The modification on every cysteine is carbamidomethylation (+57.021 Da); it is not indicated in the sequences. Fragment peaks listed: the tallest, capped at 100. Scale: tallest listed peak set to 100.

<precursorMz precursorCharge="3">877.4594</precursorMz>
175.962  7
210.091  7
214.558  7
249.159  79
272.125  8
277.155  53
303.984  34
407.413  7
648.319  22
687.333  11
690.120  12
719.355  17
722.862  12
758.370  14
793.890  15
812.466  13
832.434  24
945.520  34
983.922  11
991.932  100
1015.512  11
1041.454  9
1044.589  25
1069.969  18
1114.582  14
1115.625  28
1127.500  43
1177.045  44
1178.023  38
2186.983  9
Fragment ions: y6 648.32, y7 +A 719.36, y8 +I 832.43, y9 +I 945.52, y10 +V 1044.59, y11 +A 1115.63, b12 1015.51, b13 +V 1114.58, b16++ +SDG 687.33, b18++ +AA 758.37, b19++ +A 793.89
Top candidate: KGGTVTAANASGVSDGAAAVIIASEDAVK [0.90]
Mods: none; Formula: C110H188N32O42; Monoisotopic mass: 2629.3559 Da; Share of listed intensity explained: 30%; Organism: Danio rerio; Measured neutral mass: 2629.356 Da; Residues the ladder does not order: K1-G12, S14-G16, S24-K29

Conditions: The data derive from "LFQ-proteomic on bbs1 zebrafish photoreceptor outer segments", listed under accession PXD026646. Taxonomy: Danio rerio. The protease here was trypsin. Precursors were fragmented using HCD; instrument: Q Exactive HF.